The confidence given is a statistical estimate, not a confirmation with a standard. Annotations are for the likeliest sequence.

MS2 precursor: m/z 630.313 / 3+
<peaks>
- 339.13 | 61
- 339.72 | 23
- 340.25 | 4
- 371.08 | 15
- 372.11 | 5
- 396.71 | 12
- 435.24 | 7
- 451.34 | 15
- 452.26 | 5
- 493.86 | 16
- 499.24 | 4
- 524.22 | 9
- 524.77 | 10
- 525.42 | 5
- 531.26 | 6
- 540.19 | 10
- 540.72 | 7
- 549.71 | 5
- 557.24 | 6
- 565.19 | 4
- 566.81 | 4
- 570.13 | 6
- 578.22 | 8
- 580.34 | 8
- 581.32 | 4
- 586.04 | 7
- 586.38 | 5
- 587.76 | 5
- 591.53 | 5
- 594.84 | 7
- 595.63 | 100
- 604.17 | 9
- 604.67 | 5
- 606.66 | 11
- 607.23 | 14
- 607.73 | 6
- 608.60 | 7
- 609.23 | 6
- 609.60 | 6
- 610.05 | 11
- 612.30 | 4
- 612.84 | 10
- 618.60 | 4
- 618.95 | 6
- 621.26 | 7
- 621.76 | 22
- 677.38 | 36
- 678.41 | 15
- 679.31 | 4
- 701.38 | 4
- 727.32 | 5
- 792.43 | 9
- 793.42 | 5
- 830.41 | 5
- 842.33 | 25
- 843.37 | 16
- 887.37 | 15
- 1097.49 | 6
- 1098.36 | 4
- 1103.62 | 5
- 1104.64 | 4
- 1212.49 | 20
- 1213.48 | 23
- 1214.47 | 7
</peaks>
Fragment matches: y1 = 451.34, y3 = 677.38, y3^2 = 339.13, y4 = 792.43, y4^2 = 396.71, y7^2 = 524.77, b3 = 727.32, b4 = 842.33, b7 = 1097.49, b8 = 1212.49, b8^2 = 607.23, b7-H2O^2 = 540.19, y1+i = 452.26, y3+i = 678.41, y4+i = 793.42, b4+i = 843.37, b7+i = 1098.36
Plausible peptides:
* [+304.2071]-C[+57.0215]DFDPSADPEK[+304.2071] (99%)
Mods: a TMTpro tag on the N-terminus, carbamidomethylation on C1 and a TMTpro tag on K11 | Elemental formula: C69[13C]14H127N15[15N]4O28S | Monoisotopic mass: 1887.9170 Da | Matched intensity: 37% | Bonds covered: 5 of 10 | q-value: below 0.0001 | From protein: Secreted protein (KY5_5144, A0A291QEX8) | Protein positions: 87-97 | Organism: Streptomyces formicae | Neutral mass: 1887.917 Da | Residues the ladder does not order: C1-F3, P5-A7, P9-E10

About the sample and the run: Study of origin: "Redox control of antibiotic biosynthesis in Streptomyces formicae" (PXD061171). Species: Streptomyces formicae. Sample details: material: whole-cell biomass; medium: SFM agar; time: 5 days growth. The peptides result from digestion with trypsin. Spectra from Orbitrap Eclipse, fragmentation method CID. The fragment scans are low resolution (about ±0.5 m/z).